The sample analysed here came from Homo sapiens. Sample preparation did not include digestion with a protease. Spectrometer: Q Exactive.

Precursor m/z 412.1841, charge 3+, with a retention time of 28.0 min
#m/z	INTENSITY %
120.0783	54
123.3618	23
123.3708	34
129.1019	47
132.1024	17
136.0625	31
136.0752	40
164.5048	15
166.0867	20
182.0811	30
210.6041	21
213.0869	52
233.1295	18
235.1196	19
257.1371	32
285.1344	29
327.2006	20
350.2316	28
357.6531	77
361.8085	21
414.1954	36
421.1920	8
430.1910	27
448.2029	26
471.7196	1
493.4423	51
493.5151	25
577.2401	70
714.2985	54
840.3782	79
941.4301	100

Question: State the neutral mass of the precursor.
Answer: The neutral mass is 1233.530 Da, from (m/z − 1.00728) × 3.

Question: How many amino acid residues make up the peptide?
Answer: 9 residues.

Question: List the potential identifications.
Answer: {"HFYEHLNQM[+15.9949]": "99%"}

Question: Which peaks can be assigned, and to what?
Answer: {"941.4301": "b(7)", "357.6531": "b(5)++", "577.2401": "b(4)", "120.0783": "imm. F", "714.2985": "b(5)", "136.0752": "imm. Y", "414.1954": "b(6)++", "257.1371": "a(2)", "285.1344": "b(2)", "430.1910": "b(3)-H2O"}

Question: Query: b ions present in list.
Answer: b2, b4, b5, b6 and b7.

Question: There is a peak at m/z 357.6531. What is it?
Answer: The ion b(5)++ accounts for m/z 357.6531: the first 5 residues (HFYEH), charge 2+.